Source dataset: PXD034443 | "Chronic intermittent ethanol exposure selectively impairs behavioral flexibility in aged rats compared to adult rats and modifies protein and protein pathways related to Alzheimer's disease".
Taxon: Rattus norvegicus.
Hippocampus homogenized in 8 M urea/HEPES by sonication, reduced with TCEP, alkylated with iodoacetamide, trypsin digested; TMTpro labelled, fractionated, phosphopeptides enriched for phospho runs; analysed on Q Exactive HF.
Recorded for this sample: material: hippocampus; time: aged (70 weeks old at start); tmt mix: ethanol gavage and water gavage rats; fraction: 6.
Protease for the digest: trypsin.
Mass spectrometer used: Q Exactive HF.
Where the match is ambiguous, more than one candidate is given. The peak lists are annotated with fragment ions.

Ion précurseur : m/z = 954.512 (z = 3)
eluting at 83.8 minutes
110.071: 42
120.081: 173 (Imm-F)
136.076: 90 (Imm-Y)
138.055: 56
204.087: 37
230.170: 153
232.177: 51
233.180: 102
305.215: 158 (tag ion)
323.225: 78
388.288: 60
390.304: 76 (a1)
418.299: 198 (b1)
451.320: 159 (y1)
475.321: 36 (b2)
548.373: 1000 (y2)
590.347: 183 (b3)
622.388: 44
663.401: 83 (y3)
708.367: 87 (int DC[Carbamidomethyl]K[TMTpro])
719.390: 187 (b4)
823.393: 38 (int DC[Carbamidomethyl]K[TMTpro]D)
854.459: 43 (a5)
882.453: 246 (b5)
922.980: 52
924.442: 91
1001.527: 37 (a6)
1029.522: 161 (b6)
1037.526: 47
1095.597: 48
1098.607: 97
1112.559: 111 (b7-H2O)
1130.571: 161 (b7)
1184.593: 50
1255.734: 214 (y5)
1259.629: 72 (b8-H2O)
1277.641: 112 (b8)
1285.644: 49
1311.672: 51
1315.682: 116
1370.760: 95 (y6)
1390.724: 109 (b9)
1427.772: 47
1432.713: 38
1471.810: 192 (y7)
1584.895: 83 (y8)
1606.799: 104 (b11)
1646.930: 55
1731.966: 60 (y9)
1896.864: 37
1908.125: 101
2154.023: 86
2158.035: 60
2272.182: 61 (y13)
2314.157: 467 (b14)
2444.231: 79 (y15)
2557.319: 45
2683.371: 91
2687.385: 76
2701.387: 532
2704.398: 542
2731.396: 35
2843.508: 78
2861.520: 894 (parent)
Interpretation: [TMTpro]-IGDEYFTFITDC[Carbamidomethyl]K[TMTpro]DPK[TMTpro]
Probability correct: 0.99
Formula: C112[13C]21H204N22[15N]6O38S | Theoretical neutral mass: 2860.5139 Da | Cleavages seen: 14 of 15 | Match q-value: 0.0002 | From protein: T-complex protein 1 subunit gamma (Cct3, Q6P502) | Position in protein: 355-370 | Order not shown by the fragments: C12-K13